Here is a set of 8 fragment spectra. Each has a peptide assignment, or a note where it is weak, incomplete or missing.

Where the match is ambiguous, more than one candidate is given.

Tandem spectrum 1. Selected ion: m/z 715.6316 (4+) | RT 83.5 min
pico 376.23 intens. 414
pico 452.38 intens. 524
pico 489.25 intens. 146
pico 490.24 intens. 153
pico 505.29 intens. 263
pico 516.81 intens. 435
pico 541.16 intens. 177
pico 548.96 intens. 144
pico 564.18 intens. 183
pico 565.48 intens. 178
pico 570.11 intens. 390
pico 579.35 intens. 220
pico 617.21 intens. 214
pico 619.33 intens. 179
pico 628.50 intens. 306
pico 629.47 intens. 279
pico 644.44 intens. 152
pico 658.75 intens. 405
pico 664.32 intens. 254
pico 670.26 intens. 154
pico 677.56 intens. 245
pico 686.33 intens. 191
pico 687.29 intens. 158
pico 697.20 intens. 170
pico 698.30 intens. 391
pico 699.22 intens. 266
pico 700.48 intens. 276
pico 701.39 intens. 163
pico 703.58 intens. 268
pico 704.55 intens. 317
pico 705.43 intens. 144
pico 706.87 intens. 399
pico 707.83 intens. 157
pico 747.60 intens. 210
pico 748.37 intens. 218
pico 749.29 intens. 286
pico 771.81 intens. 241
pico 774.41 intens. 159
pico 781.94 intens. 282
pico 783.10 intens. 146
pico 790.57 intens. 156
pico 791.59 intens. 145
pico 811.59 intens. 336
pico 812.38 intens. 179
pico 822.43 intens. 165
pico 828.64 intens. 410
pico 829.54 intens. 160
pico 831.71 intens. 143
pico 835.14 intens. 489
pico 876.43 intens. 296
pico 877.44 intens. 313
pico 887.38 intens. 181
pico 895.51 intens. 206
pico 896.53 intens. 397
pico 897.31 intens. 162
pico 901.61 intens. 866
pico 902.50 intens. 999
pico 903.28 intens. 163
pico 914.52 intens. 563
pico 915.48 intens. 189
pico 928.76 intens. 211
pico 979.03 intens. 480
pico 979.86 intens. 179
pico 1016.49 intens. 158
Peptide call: [TMT6plex]-FIEEQFEQYLRDESGLNRK[TMT6plex] (80%)
Measured neutral mass: 2858.497 Da
Matched peaks:
pico 376.23 intens. 414 = y1
pico 452.38 intens. 524 = y6^2
pico 489.25 intens. 146 = ?
pico 490.24 intens. 153 = b2
pico 505.29 intens. 263 = ?
pico 516.81 intens. 435 = y7^2
pico 541.16 intens. 177 = ?
pico 548.96 intens. 144 = ?
pico 564.18 intens. 183 = ?
pico 565.48 intens. 178 = ?
pico 570.11 intens. 390 = y12^3
pico 579.35 intens. 220 = ?
pico 617.21 intens. 214 = ?
pico 619.33 intens. 179 = b3
pico 628.50 intens. 306 = y3-18
pico 629.47 intens. 279 = ?
pico 644.44 intens. 152 = ?
pico 658.75 intens. 405 = ?
pico 664.32 intens. 254 = ?
pico 670.26 intens. 154 = ?
pico 677.56 intens. 245 = ?
pico 686.33 intens. 191 = ?
pico 687.29 intens. 158 = ?
pico 697.20 intens. 170 = ?
pico 698.30 intens. 391 = ?
pico 699.22 intens. 266 = ?
pico 700.48 intens. 276 = ?
pico 701.39 intens. 163 = ?
pico 703.58 intens. 268 = ?
pico 704.55 intens. 317 = ?
pico 705.43 intens. 144 = ?
pico 706.87 intens. 399 = ?
pico 707.83 intens. 157 = ?
pico 747.60 intens. 210 = ?
pico 748.37 intens. 218 = b4
pico 749.29 intens. 286 = ?
pico 771.81 intens. 241 = ?
pico 774.41 intens. 159 = ?
pico 781.94 intens. 282 = ?
pico 783.10 intens. 146 = ?
pico 790.57 intens. 156 = y11^2
pico 791.59 intens. 145 = ?
pico 811.59 intens. 336 = ?
pico 812.38 intens. 179 = ?
pico 822.43 intens. 165 = ?
pico 828.64 intens. 410 = y18^3
pico 829.54 intens. 160 = ?
pico 831.71 intens. 143 = ?
pico 835.14 intens. 489 = ?
pico 876.43 intens. 296 = b5
pico 877.44 intens. 313 = ?
pico 887.38 intens. 181 = ?
pico 895.51 intens. 206 = ?
pico 896.53 intens. 397 = ?
pico 897.31 intens. 162 = ?
pico 901.61 intens. 866 = ?
pico 902.50 intens. 999 = ?
pico 903.28 intens. 163 = ?
pico 914.52 intens. 563 = b12^2
pico 915.48 intens. 189 = ?
pico 928.76 intens. 211 = ?
pico 979.03 intens. 480 = b13^2
pico 979.86 intens. 179 = ?
pico 1016.49 intens. 158 = ?

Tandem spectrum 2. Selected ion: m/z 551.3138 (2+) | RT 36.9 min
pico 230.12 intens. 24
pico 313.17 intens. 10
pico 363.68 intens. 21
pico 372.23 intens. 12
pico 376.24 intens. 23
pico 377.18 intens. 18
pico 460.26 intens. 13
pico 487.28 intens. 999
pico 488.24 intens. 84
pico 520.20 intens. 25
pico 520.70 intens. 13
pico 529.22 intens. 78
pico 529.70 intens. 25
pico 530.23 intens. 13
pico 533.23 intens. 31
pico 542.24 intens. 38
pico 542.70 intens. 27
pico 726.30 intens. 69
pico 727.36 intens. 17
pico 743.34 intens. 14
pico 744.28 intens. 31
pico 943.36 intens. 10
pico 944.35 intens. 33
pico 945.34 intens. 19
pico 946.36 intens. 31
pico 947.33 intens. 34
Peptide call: no confident match
Measured neutral mass: 1100.613 Da

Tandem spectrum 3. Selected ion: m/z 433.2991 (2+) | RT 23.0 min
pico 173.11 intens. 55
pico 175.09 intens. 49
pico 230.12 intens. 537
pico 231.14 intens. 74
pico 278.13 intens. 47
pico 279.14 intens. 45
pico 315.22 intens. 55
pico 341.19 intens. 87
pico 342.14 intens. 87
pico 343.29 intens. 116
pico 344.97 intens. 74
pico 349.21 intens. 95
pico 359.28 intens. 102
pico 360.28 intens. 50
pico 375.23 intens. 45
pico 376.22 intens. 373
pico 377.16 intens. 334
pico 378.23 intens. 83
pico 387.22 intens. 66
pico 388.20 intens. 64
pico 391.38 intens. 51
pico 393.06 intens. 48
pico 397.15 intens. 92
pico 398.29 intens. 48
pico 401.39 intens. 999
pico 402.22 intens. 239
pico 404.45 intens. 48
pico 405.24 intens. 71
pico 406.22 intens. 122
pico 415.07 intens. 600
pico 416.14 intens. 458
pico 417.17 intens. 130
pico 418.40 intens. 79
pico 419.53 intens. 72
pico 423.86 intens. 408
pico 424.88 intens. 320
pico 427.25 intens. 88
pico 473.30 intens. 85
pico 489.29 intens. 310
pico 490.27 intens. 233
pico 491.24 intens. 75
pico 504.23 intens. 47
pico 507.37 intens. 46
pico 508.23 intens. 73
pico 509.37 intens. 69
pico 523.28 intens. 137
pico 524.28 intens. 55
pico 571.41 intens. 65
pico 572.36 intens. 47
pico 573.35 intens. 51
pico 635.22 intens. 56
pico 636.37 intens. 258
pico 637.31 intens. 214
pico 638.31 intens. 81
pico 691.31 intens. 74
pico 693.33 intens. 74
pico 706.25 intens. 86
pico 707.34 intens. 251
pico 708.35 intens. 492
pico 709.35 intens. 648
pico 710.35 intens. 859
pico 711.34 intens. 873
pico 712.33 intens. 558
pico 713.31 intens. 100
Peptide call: not identified
Measured neutral mass: 864.584 Da

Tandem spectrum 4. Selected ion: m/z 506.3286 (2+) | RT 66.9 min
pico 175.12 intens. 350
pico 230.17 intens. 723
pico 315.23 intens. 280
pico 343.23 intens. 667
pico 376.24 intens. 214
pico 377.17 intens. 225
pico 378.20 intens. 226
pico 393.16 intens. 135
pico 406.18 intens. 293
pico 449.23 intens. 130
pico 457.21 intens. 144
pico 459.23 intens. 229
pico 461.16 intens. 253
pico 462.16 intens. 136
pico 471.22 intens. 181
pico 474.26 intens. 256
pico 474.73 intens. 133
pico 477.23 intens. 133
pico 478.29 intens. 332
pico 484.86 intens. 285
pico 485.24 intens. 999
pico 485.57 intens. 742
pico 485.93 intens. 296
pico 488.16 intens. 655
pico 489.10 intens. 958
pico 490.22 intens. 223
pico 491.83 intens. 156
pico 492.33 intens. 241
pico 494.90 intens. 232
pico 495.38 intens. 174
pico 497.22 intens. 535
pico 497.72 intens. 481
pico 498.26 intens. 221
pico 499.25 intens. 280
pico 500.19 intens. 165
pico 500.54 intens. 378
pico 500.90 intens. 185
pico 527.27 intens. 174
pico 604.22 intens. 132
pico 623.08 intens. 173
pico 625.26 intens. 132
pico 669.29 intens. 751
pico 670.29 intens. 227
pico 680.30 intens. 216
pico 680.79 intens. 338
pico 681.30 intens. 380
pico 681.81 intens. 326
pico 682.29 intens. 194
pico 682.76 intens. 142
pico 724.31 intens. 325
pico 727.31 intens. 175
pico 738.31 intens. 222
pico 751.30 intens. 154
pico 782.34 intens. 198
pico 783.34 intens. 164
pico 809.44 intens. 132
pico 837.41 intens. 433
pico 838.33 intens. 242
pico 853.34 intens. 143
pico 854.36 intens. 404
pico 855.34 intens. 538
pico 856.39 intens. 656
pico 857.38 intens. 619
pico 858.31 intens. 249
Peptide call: unknown
Measured neutral mass: 1010.643 Da

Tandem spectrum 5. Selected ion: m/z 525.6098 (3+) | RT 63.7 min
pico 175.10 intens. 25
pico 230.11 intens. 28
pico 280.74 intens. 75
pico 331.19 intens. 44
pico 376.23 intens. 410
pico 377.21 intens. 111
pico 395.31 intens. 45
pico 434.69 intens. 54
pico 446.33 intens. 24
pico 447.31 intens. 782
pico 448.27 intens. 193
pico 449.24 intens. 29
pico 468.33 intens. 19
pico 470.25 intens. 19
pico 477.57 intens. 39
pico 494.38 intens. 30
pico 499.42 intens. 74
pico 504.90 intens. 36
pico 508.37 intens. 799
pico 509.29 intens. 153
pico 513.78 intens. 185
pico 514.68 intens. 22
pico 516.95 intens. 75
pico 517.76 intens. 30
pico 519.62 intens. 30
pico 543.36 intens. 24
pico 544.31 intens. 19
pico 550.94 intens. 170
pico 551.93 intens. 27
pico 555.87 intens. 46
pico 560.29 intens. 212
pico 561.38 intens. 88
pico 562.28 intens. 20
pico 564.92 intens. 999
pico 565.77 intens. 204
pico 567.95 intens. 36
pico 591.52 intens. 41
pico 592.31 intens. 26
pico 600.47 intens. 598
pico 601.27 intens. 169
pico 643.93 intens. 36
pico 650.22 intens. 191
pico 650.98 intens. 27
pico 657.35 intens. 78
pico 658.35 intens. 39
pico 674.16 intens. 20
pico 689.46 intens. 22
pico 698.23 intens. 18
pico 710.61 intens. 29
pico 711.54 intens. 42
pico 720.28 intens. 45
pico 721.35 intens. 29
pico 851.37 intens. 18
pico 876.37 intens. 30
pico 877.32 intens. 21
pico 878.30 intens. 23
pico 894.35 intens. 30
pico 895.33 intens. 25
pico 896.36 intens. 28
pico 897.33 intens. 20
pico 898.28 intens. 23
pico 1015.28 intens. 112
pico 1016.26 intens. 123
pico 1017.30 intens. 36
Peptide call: [Acetyl]-MAAVQMDPELAK[TMT6plex] (40%)
Measured neutral mass: 1573.808 Da
Matched peaks:
pico 175.10 intens. 25 = ?
pico 230.11 intens. 28 = ?
pico 280.74 intens. 75 = ?
pico 331.19 intens. 44 = ?
pico 376.23 intens. 410 = y1
pico 377.21 intens. 111 = y1 13C
pico 395.31 intens. 45 = b7^2
pico 434.69 intens. 54 = ?
pico 446.33 intens. 24 = ?
pico 447.31 intens. 782 = y2
pico 448.27 intens. 193 = y2 13C
pico 449.24 intens. 29 = ?
pico 468.33 intens. 19 = ?
pico 470.25 intens. 19 = ?
pico 477.57 intens. 39 = ?
pico 494.38 intens. 30 = ?
pico 499.42 intens. 74 = ?
pico 504.90 intens. 36 = ?
pico 508.37 intens. 799 = b9^2
pico 509.29 intens. 153 = ?
pico 513.78 intens. 185 = ?
pico 514.68 intens. 22 = ?
pico 516.95 intens. 75 = y7^2
pico 517.76 intens. 30 = ?
pico 519.62 intens. 30 = ?
pico 543.36 intens. 24 = ?
pico 544.31 intens. 19 = ?
pico 550.94 intens. 170 = ?
pico 551.93 intens. 27 = ?
pico 555.87 intens. 46 = ?
pico 560.29 intens. 212 = y3
pico 561.38 intens. 88 = y3 13C
pico 562.28 intens. 20 = ?
pico 564.92 intens. 999 = b10^2
pico 565.77 intens. 204 = ?
pico 567.95 intens. 36 = ?
pico 591.52 intens. 41 = ?
pico 592.31 intens. 26 = ?
pico 600.47 intens. 598 = b11^2
pico 601.27 intens. 169 = ?
pico 643.93 intens. 36 = ?
pico 650.22 intens. 191 = ?
pico 650.98 intens. 27 = ?
pico 657.35 intens. 78 = ?
pico 658.35 intens. 39 = ?
pico 674.16 intens. 20 = b6
pico 689.46 intens. 22 = y4
pico 698.23 intens. 18 = ?
pico 710.61 intens. 29 = ?
pico 711.54 intens. 42 = ?
pico 720.28 intens. 45 = ?
pico 721.35 intens. 29 = ?
pico 851.37 intens. 18 = ?
pico 876.37 intens. 30 = ?
pico 877.32 intens. 21 = ?
pico 878.30 intens. 23 = ?
pico 894.35 intens. 30 = ?
pico 895.33 intens. 25 = ?
pico 896.36 intens. 28 = ?
pico 897.33 intens. 20 = ?
pico 898.28 intens. 23 = ?
pico 1015.28 intens. 112 = b9
pico 1016.26 intens. 123 = ?
pico 1017.30 intens. 36 = ?

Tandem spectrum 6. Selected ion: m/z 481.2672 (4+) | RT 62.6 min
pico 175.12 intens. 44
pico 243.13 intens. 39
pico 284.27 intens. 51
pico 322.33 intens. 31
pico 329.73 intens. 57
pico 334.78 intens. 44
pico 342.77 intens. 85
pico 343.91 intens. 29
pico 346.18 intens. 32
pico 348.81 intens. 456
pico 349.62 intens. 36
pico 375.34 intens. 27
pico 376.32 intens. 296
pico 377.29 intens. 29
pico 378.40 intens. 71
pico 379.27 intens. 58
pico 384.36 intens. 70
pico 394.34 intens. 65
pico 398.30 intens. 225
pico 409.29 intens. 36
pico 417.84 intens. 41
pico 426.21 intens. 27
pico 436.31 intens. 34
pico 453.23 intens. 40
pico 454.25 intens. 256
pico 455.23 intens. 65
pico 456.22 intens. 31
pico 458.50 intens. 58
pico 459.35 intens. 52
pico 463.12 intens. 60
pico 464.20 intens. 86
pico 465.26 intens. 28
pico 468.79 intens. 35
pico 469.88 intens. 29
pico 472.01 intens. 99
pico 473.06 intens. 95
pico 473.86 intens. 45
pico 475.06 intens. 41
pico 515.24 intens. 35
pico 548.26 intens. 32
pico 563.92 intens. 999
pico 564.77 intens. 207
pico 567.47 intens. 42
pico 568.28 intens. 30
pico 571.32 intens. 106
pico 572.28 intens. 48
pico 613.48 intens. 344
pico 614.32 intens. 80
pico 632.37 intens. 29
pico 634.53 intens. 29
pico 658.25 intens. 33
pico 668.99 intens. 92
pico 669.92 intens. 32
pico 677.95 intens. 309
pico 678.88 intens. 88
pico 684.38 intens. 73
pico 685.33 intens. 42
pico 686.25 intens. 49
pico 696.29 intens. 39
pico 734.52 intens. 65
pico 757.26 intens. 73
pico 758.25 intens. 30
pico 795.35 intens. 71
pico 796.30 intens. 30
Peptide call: no confident match
Measured neutral mass: 1921.040 Da

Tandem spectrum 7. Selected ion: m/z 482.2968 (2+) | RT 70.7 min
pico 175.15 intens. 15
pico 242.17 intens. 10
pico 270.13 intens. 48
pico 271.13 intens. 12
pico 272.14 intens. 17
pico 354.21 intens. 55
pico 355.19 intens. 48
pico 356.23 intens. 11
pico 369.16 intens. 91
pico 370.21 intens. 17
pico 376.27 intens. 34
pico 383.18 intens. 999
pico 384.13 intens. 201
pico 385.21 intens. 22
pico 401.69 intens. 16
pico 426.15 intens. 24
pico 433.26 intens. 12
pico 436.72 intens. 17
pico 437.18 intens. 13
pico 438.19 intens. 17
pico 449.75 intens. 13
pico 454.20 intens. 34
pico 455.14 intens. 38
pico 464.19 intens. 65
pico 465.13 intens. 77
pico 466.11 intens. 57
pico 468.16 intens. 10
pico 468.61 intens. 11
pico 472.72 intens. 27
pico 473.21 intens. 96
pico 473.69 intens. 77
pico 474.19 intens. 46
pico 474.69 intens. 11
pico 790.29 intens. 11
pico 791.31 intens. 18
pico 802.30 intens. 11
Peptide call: unknown
Measured neutral mass: 962.579 Da

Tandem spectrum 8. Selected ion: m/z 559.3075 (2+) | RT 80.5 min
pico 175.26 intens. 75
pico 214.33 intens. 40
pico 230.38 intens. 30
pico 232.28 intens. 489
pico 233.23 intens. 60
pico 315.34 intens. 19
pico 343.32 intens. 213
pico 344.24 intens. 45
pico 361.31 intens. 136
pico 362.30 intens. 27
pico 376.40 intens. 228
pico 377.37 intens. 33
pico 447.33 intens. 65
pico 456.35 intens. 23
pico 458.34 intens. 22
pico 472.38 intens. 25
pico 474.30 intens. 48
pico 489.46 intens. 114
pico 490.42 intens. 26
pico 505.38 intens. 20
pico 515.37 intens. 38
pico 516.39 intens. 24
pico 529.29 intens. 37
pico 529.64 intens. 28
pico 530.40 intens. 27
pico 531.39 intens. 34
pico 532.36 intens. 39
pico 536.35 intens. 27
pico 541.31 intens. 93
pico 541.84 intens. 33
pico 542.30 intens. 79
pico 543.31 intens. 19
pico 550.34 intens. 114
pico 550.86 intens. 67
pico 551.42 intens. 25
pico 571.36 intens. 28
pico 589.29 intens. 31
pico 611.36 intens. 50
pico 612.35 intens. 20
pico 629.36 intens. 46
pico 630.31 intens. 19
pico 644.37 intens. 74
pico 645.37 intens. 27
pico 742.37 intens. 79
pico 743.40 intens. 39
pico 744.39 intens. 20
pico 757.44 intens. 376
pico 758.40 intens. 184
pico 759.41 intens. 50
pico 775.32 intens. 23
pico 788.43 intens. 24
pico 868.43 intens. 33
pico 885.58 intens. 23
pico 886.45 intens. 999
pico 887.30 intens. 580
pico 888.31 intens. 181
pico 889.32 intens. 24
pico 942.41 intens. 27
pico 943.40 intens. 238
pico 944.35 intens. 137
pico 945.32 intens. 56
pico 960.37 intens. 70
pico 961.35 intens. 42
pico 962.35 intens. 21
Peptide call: not identified
Measured neutral mass: 1116.600 Da

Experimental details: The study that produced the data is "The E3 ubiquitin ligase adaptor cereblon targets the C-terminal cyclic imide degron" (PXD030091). The study covers Homo sapiens and Bos taurus. The study maps C-terminal cyclic imide post-translational modifications in proteins and tests whether the E3 ligase adaptor cereblon recognises them as degrons. Proteomes of tissues (red blood cells, bovine lens) and human cell lines were profiled by TMT-labelled quantitative proteomics to see how cereblon regulates these modifications globally. Sample conditions: strain: MM.1S; material: cells. Digested with trypsin. Which instrument and fragmentation? Orbitrap Fusion Lumos and CID. The fragment scans are low resolution (about ±0.5 m/z).